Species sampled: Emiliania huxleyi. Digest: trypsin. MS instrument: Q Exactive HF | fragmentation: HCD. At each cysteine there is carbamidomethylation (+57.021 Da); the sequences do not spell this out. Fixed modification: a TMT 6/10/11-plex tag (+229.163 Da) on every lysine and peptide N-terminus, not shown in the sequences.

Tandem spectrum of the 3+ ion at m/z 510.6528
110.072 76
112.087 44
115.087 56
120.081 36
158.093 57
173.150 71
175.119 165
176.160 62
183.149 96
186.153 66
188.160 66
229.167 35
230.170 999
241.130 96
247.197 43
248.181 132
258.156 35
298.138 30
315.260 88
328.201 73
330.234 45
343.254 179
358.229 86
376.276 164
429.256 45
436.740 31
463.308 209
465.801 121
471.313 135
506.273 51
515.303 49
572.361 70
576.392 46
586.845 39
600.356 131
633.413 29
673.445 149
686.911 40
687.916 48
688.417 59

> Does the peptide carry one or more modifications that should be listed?
Negative.

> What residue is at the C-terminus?
That is lysine (K).

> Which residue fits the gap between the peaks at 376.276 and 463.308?
With a residue mass of 87.032, serine (S) matches the gap of 87.032.

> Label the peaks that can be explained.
{"376.276": "y1", "463.308": "y2", "576.392": "y3", "673.445": "y4", "465.801": "y6(2+)", "343.254": "b1", "471.313": "b2", "600.356": "b3", "429.256": "b5(2+)", "315.260": "a1", "572.361": "a3", "112.087": "imm. R-NH3", "230.170": "intact tag"}

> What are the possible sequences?
IQETRPISK, 0.99

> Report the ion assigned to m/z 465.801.
For m/z 465.801, the assignment is y6(2+): the last 6 residues (TRPISK), charge 2+.